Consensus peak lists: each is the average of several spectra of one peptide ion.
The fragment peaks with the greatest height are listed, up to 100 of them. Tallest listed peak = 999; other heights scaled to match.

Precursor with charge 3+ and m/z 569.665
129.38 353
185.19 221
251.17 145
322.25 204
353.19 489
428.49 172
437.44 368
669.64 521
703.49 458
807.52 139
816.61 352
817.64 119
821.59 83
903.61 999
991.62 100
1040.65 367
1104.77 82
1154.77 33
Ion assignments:
m/z 703.49: y(7)+
m/z 816.61: y(8)+ +I
m/z 903.61: y(9)+ +S
m/z 1040.65: y(10)+ +H
m/z 669.64: y(13)++ +LAL
m/z 129.38: y(1)-H2O+
m/z 353.19: b(4)-NH3+
m/z 437.44: b(9)-H2O++
m/z 817.64: y(8)+ isotope
Proposed peptide: QGIALALHSIADVLASK (0.90)
Modified residues: none; Formula: C76H131N21O23; Share of listed intensity explained: 77%; Stretches of unproven order: Q1-A4, L5-L7, A11-K17

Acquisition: This one is from Zea mays. Fragmentation mode: HCD. Fragment masses are of low resolution, good to about 0.5 m/z.